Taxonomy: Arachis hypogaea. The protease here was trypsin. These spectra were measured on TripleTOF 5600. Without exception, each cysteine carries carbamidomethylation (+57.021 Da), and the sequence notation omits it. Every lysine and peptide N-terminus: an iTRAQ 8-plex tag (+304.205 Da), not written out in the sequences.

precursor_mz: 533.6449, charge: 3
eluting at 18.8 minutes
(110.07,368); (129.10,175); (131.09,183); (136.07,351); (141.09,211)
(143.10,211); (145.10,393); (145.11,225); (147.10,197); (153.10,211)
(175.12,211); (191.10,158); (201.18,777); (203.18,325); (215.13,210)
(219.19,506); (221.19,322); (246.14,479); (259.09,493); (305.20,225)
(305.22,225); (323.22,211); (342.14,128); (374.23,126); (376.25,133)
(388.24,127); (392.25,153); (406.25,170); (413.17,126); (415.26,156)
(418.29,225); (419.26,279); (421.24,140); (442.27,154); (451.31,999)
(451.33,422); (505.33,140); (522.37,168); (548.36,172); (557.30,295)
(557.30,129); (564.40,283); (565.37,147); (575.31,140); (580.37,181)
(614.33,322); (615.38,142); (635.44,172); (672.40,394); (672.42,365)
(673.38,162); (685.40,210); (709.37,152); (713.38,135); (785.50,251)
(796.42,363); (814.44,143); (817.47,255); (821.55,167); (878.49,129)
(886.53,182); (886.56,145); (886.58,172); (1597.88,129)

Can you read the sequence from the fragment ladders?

The precursor at m/z 533.6449 with charge 3+ has a neutral mass of 1597.913 Da.

The y ions, taken from the C-terminus, build up from water plus a proton (19.018):
y1 175.12: +156.10 = R
y(n) 615.38: +440.26 = unidentified residues
y(n) 672.40: +57.02 = G
y(n) 886.53: +214.13 = possibly L/I + T
Remaining mass between the last y ion and MH+: 712.39 = unidentified residues

b ions read from the N-terminal end; the starting point is a proton (1.007):
b1 442.27: +441.26 = H with the terminal +304.21
b2 557.30: +115.03 = D
b3 614.33: +57.03 = G
b4 713.38: +99.05 = V
b5 814.44: +101.06 = T

Between the cleavages of b 814.44 and y 672.40, by the precursor mass: 113.09 = L/I

From these steps alone: HDGVTLG<gap 440.26>R. Mass does not tell L from I, so L stands for either.

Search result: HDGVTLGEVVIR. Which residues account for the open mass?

EVVI accounts for the 440.26 gap (calc. 440.263).
The peptide's calculated mass is 1597.909 Da.

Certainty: high, 99%
Marked peaks: 175.12 y1, 442.27 b1, 557.30 b8(2+), 557.30 b2, 614.33 b3, 615.38 y5, 672.40 y6, 713.38 b4, 796.42 b5-H2O, 814.44 b5, 886.53 y8